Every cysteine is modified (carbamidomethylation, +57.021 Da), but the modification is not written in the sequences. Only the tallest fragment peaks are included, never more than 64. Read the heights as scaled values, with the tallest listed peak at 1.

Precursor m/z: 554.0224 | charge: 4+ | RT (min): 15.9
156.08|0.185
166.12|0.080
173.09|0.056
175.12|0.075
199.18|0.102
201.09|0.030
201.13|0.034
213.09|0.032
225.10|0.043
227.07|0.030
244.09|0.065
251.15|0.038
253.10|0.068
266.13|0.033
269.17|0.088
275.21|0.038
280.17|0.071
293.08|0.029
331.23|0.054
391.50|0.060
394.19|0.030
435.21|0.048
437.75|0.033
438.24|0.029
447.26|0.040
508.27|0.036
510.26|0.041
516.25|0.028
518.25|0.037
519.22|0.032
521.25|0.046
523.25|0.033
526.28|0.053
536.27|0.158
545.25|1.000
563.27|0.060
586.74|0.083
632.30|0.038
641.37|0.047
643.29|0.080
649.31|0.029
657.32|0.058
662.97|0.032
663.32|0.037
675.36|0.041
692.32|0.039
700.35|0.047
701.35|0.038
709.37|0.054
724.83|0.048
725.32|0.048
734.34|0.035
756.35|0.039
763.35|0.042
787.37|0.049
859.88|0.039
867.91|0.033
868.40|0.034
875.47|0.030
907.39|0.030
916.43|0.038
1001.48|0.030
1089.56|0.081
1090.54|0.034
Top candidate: IIDHSHSDGLHTIHEHDLH
ID confidence: 0.85
Modified residues: none | Monoisotopic mass: 2212.0410 Da | Mass error: +8.8 ppm | Intensity explained: 17% | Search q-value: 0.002 | From protein: Zinc transporter ZIP10 (SLC39A10, Q9ULF5) | Location: 604-622 | Organism: Homo sapiens | Cleavage: one end was not made by the enzyme | Order not fixed by the main ion series: D3-H4, S5-H11, H14-E15, H16-D17
Matched peaks:
156.08|0.185 (y1)
166.12|0.080 (?)
173.09|0.056 (?)
175.12|0.075 (?)
199.18|0.102 (a2)
201.09|0.030 (?)
201.13|0.034 (?)
213.09|0.032 (?)
225.10|0.043 (?)
227.07|0.030 (?)
244.09|0.065 (?)
251.15|0.038 (y2-H2O)
253.10|0.068 (?)
266.13|0.033 (?)
269.17|0.088 (y2)
275.21|0.038 (?)
280.17|0.071 (?)
293.08|0.029 (?)
331.23|0.054 (?)
391.50|0.060 (?)
394.19|0.030 (y6 2+)
435.21|0.048 (?)
437.75|0.033 (?)
438.24|0.029 (?)
447.26|0.040 (?)
508.27|0.036 (?)
510.26|0.041 (?)
516.25|0.028 (?)
518.25|0.037 (?)
519.22|0.032 (?)
521.25|0.046 (y4)
523.25|0.033 (?)
526.28|0.053 (?)
536.27|0.158 (?)
545.25|1.000 (?)
563.27|0.060 (?)
586.74|0.083 (?)
632.30|0.038 (?)
641.37|0.047 (?)
643.29|0.080 (?)
649.31|0.029 (?)
657.32|0.058 (b12 2+)
662.97|0.032 (y17 3+)
663.32|0.037 (?)
675.36|0.041 (?)
692.32|0.039 (?)
700.35|0.047 (?)
701.35|0.038 (?)
709.37|0.054 (?)
724.83|0.048 (?)
725.32|0.048 (?)
734.34|0.035 (?)
756.35|0.039 (?)
763.35|0.042 (?)
787.37|0.049 (y6)
859.88|0.039 (?)
867.91|0.033 (y15 2+)
868.40|0.034 (?)
875.47|0.030 (?)
907.39|0.030 (?)
916.43|0.038 (?)
1001.48|0.030 (y8)
1089.56|0.081 (?)
1090.54|0.034 (?)

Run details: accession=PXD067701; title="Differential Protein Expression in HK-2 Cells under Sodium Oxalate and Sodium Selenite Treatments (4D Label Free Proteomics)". Sample from Homo sapiens. Recorded for this sample: strain: HK-2; material: cells. The enzyme used for digestion was trypsin. Setup: Q Exactive, HCD.